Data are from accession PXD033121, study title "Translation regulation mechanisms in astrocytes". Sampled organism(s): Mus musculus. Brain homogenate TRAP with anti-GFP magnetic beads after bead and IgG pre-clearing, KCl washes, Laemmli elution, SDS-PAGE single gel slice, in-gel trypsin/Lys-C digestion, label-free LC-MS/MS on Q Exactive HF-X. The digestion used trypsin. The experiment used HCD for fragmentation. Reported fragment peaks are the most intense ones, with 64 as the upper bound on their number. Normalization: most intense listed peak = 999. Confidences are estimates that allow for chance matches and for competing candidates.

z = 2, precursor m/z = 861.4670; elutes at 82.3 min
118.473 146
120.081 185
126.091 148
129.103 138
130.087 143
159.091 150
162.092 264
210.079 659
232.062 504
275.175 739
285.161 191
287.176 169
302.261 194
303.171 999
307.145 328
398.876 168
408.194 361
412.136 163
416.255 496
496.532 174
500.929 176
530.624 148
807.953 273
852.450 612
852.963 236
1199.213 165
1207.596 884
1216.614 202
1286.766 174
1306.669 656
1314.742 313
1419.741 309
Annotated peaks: 307.15: y2, 408.19: y3, 1207.60: y11, 1306.67: y12, 1419.74: y13, 303.17: b2, 416.26: b3, 1314.74: b12, 129.10: y1-H2O, 130.09: y1-NH3, 285.16: b2-H2O, 162.09: a1, 275.18: a2, 852.45: p-H2O++, 852.96: p-NH3++, 120.08: F immonium
Sequences that fit:
* (ac)-FLLVSAGDRVTITC(cam)K (very low, 35%)